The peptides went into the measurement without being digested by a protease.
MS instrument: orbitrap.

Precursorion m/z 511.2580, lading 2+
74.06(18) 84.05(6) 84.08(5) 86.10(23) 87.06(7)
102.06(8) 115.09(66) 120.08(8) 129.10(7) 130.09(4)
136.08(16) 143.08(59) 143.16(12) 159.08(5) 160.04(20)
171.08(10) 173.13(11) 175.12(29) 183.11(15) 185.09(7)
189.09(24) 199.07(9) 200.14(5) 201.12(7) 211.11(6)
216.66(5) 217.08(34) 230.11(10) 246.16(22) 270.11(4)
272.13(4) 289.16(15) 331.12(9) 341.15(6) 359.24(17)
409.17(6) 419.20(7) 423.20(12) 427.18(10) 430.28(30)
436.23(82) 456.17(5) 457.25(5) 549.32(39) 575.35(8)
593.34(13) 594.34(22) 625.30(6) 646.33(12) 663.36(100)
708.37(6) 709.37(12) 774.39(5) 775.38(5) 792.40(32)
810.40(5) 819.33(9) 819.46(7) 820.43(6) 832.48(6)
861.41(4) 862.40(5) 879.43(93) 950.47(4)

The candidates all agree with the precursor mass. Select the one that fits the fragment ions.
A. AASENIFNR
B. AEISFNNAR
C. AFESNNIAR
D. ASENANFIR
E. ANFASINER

Candidate A.

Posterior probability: 0.99
Peak annotations: y1 at 175.12, y2 at 289.16, y3 at 436.23, y4 at 549.32, y5 at 663.36, y6 at 792.40, y7 at 879.43, y8 at 950.47, b2 at 143.08, b3 at 230.11, y2-NH3 at 272.13, y3-NH3 at 419.20, y5-NH3 at 646.33, y6-H2O at 774.39, y6-NH3 at 775.38, y7-NH3 at 862.40, b4-H2O at 341.15, b5-NH3 at 456.17, a2 at 115.09, internal AS at 159.08, internal SE-CO at 189.09, internal SE-H2O at 199.07, internal SE at 217.08, internal SEN at 331.12, immonium E-H2O at 84.05, immonium L/I at 86.10, immonium N at 87.06, immonium E at 102.06, immonium F at 120.08